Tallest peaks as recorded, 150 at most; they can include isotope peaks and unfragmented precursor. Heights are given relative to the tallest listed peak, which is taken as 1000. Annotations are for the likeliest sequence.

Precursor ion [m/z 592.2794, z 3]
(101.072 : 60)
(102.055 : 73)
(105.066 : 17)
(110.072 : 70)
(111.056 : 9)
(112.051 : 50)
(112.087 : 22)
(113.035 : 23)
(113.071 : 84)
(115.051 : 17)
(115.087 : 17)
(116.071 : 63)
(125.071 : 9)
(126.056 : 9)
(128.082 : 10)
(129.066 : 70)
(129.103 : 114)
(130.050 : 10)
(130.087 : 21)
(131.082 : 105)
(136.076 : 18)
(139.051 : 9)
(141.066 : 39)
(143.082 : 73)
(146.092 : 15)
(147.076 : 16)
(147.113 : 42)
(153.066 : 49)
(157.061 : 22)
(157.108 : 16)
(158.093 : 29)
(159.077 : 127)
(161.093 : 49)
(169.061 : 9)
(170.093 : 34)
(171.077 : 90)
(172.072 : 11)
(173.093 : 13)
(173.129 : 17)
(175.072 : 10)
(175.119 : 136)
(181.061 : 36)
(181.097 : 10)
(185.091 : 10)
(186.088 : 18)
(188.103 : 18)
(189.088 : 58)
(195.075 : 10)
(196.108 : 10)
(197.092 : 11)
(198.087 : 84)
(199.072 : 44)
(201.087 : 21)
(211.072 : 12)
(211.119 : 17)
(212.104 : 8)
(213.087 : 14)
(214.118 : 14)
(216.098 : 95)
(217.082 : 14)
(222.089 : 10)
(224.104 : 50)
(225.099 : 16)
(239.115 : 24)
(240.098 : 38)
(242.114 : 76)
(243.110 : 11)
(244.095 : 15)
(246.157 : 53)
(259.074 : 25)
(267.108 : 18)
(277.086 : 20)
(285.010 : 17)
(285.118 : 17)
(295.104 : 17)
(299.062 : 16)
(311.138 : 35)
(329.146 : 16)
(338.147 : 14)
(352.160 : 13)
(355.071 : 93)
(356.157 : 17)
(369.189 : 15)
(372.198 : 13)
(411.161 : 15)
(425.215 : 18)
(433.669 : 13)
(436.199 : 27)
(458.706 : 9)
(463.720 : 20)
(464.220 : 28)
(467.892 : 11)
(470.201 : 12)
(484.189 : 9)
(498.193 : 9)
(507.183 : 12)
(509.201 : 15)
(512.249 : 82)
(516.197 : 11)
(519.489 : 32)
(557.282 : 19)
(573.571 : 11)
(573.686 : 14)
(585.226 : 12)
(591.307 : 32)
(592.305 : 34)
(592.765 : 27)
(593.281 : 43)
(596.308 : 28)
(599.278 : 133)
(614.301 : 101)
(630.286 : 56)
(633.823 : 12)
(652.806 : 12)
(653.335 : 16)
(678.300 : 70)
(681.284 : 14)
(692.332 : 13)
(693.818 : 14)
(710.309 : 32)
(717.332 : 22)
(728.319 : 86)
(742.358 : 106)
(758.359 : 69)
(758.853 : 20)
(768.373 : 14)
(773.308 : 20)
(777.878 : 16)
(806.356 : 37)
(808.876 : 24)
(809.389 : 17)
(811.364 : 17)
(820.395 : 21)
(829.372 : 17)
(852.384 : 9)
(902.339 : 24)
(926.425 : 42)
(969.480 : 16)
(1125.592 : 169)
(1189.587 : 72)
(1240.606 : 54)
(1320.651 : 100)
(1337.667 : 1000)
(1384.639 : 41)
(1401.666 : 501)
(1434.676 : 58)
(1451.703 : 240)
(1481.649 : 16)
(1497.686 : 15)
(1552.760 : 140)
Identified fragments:
| m/z | ion |
|---|---|
| 1337.667 | y13-CH4SO |
| 1401.666 | y13 |
| 1451.703 | y14-CH4SO |
| 1125.592 | y11-CH4SO |
| 1552.760 | y15-CH4SO |
| 175.119 | y1 |
| 159.077 | b2 |
| 742.358 | b7 |
| 131.082 | a2 |
| 614.301 | y6-CH4SO |
| 242.114 | b3-H2O |
| 1189.587 | y11 |
| 678.300 | y6 |
| 758.359 | y14 2+ |
| 101.072 | Q immonium |
| 153.066 | y2-NH3 2+ |
| 1384.639 | y13-NH3 |
| 141.066 | b2-H2O |
| 806.356 | y8 |
| 311.138 | y5 2+ |
| 158.093 | y1-NH3 |
| 436.199 | y3 |
| 808.876 | y15 2+ |
| 112.087 | R-NH3 immonium |
| 557.282 | y5-CH4SO |
| 186.088 | internal GAG |
| 356.157 | b4-H2O |
| 157.108 | y1-H2O |
| 969.480 | b9 |
| 653.335 | internal PDRVQG |
| 369.189 | internal PDR |
| 1497.686 | y14-H2O |
| 372.198 | y3-CH4SO |
| 692.332 | y13-H2O 2+ |
| 652.806 | y12 2+ |
| 243.110 | internal GGQ |
Peptide call: ASTNPDRVQGAGGQNM[Oxidation]R
Confidence: 99%
Mods: oxidation on M16
Molecular formula: C68H115N27O27S
Explained intensity: 51%
Backbone bonds with an ion: 11 of 16
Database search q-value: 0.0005
Protein match: Nucleolar GTP-binding protein 2 (GNL2, Q13823)
Position in protein: 17-33
Precursor neutral mass: 1773.816 Da
Residues whose order the peaks leave open: A1-S2, V8-Q9, G10-A11, G13-Q14, N15-M16

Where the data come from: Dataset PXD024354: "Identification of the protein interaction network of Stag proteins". Origin (species): Homo sapiens. The sample: strain: HCT116 RAD21-mAID-mClover OsTIR1; material: chromatin-bound protein immunoprecipitate. The peptides result from digestion with trypsin. Source instrument: Q Exactive. The peak lists were processed by MaxQuant, which moves fragments of known charge to their 1+ m/z.